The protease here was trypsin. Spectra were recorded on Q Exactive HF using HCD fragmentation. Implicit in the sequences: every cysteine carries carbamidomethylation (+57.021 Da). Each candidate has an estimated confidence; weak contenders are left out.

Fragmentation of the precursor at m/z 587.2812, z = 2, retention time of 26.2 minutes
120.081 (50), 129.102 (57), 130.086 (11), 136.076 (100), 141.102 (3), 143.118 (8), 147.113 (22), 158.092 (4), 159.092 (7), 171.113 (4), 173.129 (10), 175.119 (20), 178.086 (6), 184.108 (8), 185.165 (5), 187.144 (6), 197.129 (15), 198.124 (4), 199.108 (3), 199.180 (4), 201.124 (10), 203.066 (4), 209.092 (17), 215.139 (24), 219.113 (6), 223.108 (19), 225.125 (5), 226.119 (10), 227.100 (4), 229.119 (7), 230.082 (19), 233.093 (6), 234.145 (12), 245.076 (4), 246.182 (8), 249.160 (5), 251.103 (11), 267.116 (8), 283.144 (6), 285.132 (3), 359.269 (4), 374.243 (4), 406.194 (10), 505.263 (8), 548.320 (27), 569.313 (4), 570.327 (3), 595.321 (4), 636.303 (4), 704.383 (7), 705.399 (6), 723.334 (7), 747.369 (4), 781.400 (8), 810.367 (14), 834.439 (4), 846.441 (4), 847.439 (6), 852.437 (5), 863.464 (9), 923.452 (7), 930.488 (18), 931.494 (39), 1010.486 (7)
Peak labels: 147.113 y1, 234.145 y2, 406.194 y4, 505.263 y5, 636.303 y6, 723.334 y7, 810.367 y8, 923.452 y9, 1010.486 y10, 251.103 b2, 129.102 y1-H2O, 130.086 y1-NH3, 233.093 b2-H2O, 223.108 a2, 136.076 imm(Y)
Assignment: YSLSSMVGDSK
Confidence: good, 90%
Close rivals: -
Chemical formula: C49H80N12O19S; Precursor error: +8.1 ppm; Cleavages seen: 9 of 10; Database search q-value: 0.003; Observed mass: 1172.548 Da; Order not shown by the fragments: G8-D9